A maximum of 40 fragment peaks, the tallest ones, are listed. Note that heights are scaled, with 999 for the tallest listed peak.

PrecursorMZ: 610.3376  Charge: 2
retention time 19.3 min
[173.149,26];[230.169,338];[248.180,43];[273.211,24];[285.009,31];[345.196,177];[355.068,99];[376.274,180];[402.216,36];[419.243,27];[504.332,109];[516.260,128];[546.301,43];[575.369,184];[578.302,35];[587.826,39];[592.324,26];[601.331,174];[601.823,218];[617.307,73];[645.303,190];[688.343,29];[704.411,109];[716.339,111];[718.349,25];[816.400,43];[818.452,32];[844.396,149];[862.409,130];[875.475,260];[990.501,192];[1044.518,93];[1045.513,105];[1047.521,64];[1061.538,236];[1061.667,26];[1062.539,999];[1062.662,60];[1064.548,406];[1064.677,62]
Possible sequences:
#1 [TMT6plex]-DGQDAAGK[TMT6plex] (0.60)
Marked peaks:
230.169	whole tag
345.196	b1+
376.274	y1+
402.216	b2+
504.332	y3+
575.369	y4+
601.331	parent-H2O++
601.823	parent-NH3++
617.307	a4+
645.303	b4+
688.343	a5+
716.339	b5+
816.400	a7+
818.452	y6+
844.396	b7+
875.475	y7+

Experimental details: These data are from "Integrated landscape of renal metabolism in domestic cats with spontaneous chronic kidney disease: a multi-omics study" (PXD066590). Species of origin: Felis catus. The proteins were cleaved with trypsin. The mass spectrometer was Orbitrap Fusion Lumos.